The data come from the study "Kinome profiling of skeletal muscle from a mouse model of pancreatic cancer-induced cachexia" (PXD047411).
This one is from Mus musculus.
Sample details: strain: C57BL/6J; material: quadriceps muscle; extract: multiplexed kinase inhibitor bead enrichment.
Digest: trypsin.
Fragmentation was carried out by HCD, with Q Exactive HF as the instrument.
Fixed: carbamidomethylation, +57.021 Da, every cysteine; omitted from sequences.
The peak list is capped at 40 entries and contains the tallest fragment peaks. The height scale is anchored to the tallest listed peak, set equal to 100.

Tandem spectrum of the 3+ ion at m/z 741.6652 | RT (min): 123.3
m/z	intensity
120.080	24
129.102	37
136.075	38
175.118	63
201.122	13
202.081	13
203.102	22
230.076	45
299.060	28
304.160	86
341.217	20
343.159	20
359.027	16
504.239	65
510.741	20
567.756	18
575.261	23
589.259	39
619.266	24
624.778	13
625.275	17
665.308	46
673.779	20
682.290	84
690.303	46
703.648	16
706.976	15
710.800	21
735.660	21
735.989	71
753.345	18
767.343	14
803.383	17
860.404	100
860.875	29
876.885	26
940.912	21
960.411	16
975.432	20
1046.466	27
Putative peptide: NDLQLQVQAEADGLADAEER plus a potassium ion in place of a proton (+37.956 Da), site not determined 90%
Taxon: Mus musculus
Fragment ions:
175.118  y1+
202.081  a2+
230.076  b2+
304.160  y2+
341.217  int LQV
343.159  b3+
504.239  y4+
619.266  y5+
665.308  y18+++
690.303  y6+
703.648  y19+++
735.660  prec-H2O+++
735.989  prec-NH3+++
803.383  y7+
860.404  y8+
876.885  y16++
940.912  y17++
975.432  y9+
1046.466  y10+